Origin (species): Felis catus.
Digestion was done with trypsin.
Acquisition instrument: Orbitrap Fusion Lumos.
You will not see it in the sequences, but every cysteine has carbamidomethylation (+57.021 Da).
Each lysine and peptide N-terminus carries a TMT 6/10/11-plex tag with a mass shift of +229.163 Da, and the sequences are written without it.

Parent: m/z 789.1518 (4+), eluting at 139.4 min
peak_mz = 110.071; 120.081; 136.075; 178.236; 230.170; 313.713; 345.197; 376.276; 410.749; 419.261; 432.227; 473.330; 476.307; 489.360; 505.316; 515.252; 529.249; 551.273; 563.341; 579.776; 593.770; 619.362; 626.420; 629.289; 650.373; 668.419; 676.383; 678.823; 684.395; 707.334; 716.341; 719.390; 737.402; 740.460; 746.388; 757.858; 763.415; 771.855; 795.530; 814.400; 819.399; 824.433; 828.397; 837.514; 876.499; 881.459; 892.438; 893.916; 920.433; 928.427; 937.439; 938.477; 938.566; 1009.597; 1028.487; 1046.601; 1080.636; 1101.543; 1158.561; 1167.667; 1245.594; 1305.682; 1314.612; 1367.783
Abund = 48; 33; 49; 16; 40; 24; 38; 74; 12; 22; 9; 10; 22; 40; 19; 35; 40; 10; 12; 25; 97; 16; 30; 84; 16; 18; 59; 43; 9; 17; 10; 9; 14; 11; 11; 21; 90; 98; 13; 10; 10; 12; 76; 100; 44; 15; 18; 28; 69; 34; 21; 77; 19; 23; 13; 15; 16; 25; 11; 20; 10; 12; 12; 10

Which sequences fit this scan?
FVSSSSGGYGSSFAGGLAGSDGLLSGNEK (confidence 99%)

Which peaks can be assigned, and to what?
763.415 is y5, 938.477 is b8, 376.276 is y1, 676.383 is y4, 136.075 is immonium Y, 876.499 is y6, 230.170 is tag ion, 120.081 is immonium F, 1101.543 is b9, 476.307 is b2, 505.316 is y2, 650.373 is b4, 619.362 is y3, 881.459 is b7, 1046.601 is y8, 737.402 is b5, 1314.612 is b12-18, 563.341 is b3, 824.433 is b6, 1305.682 is y11, 1158.561 is b10, 746.388 is y5-17, 1245.594 is b11, 719.390 is b5-18

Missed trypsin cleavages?
No, none.

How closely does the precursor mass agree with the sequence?
From the calculated m/z, 789.1490, an error of +3.6 ppm follows.

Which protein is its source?
IF rod domain-containing protein (KRT19, A0ABI7Z384), residues 52 to 80.

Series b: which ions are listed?
b2, b3, b4, b5, b6, b7, b8, b9, b10 and b11.